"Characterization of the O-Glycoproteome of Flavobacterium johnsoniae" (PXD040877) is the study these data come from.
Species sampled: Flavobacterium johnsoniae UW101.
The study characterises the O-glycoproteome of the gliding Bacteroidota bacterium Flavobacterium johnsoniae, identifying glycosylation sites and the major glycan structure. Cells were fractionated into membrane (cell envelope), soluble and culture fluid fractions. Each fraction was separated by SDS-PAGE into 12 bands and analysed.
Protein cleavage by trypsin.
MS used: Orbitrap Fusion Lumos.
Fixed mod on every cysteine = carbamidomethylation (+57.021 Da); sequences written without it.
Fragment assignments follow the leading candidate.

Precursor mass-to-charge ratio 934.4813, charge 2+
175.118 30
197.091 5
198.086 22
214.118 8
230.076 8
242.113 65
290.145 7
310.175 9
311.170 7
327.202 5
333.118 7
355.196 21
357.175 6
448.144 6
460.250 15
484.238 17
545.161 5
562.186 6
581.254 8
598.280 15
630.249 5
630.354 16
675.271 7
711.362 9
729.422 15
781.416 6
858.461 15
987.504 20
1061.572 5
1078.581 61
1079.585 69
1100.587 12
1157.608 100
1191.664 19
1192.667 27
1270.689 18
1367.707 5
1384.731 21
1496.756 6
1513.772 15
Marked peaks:
175.118: y1
290.145: y2
460.250: y4
630.354: y6
729.422: y7
858.461: y8
987.504: y9
1100.587: y10
1157.608: y11
1270.689: y12
1384.731: y13
1513.772: y14
242.113: b2
355.196: b3
484.238: b4
598.280: b5
711.362: b6
1367.707: y13-NH3
1496.756: y14-NH3
581.254: b5-NH3
214.118: a2
327.202: a3
357.175: int. NIE
Assignment: [Delta:H(2)C(2)]-TNIENIGLEEVGIAVDR
Chance of being right: 80%
Not ruled out: none in contention